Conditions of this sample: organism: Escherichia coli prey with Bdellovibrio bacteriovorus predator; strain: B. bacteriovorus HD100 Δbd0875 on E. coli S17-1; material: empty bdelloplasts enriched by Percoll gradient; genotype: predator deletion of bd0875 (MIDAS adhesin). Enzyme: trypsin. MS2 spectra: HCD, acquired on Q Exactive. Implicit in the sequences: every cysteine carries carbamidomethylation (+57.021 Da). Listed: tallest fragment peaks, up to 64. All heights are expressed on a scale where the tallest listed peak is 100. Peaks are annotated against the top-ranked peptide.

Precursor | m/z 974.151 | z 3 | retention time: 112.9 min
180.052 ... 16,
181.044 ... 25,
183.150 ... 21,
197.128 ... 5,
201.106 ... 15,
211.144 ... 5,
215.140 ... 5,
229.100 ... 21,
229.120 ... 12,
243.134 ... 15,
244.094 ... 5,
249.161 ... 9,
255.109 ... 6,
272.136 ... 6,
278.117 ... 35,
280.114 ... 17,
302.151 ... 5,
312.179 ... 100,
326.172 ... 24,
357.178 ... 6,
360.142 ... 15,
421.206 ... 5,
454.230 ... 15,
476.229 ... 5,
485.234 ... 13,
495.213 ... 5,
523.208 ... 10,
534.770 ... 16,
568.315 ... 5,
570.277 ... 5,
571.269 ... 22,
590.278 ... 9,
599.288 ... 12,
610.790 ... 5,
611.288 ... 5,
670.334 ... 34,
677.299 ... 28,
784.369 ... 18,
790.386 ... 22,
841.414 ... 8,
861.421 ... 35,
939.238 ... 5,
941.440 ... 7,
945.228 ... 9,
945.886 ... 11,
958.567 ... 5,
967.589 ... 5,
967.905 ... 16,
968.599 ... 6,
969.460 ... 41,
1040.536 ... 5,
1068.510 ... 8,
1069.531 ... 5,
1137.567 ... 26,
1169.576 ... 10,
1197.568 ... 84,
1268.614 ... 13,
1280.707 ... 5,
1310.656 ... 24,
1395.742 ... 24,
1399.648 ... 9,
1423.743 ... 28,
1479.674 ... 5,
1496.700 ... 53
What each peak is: {"312.179": "y2 +HR", "590.278": "y4 +YD", "677.299": "y5 +S", "790.386": "y6 +L", "861.421": "y7 +A", "1137.567": "y9 +YL", "1268.614": "y10 +M", "1399.648": "y11 +M", "1496.700": "y12 +P", "272.136": "b2 +DR", "571.269": "b5 +PMA", "670.334": "b6 +V", "784.369": "b7 +N", "841.414": "b8 +G", "421.206": "b8++", "969.460": "b9 +Q", "485.234": "b9++", "1068.510": "b10 +V", "534.770": "b10++", "1197.568": "b11 +E", "599.288": "b11++", "1310.656": "b12 +I", "1423.743": "b13 +L", "1479.674": "y12-NH3", "255.109": "b2-NH3", "476.229": "b9-H2O++", "1040.536": "a10", "1169.576": "a11", "1395.742": "a13", "183.150": "internal LP-CO", "201.106": "internal PM-CO", "211.144": "internal LP", "215.140": "internal EI-CO", "229.100": "internal PM", "229.120": "internal VE", "243.134": "internal EI", "302.151": "internal MAV", "357.178": "internal QVE", "360.142": "internal PMM", "523.208": "internal PMMY"}
First choice: DRPMAVNGQVEILPMMYLALSYDHR at M+1
Confidence in the match: fairly confident, 90%
Alternative assignments: n/a
PTMs: none; Molecular formula: C128H203N35O37S3; Backbone bonds with an ion: 18 of 24; Precursor neutral mass: 2919.431 Da (M+1 peak); Residues the ladder does not order: D1-R2, P3-A5, Y17-L18, Y22-D23, H24-R25